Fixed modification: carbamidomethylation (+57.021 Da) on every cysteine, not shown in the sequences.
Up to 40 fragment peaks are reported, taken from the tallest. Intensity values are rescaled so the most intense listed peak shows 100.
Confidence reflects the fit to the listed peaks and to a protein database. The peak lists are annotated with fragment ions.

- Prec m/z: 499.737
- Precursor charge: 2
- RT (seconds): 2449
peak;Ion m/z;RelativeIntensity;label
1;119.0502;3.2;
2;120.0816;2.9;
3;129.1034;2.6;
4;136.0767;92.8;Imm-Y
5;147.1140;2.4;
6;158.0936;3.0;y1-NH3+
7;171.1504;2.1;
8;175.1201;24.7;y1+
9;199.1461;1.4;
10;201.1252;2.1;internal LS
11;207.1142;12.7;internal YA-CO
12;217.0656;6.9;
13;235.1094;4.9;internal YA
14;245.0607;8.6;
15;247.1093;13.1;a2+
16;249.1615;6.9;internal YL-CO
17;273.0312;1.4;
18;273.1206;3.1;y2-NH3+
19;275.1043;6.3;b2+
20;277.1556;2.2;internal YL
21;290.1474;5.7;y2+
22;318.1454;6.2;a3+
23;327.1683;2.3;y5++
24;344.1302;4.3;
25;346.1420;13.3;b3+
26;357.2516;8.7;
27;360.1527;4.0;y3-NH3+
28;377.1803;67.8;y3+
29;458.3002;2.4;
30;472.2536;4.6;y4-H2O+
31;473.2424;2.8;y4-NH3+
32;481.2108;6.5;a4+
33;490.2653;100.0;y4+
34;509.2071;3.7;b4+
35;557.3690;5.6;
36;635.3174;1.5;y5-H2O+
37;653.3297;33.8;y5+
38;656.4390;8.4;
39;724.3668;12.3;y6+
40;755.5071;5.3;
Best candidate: (pyro)-QYAYLSDR
Probability: 0.99
PTMs: cyclisation to pyroglutamate on the N-terminus
Molecular formula: C45H63N11O15
Theoretical neutral mass: 997.4505 Da
Matched intensity: 87%
Protein: Transcriptional regulator Kaiso (ZBTB33, Q86T24)
Position in protein: 596-603
Order not shown by the fragments: Q1-Y2

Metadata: Organism: Homo sapiens. Protein cleavage by trypsin. How were the ions fragmented? By HCD.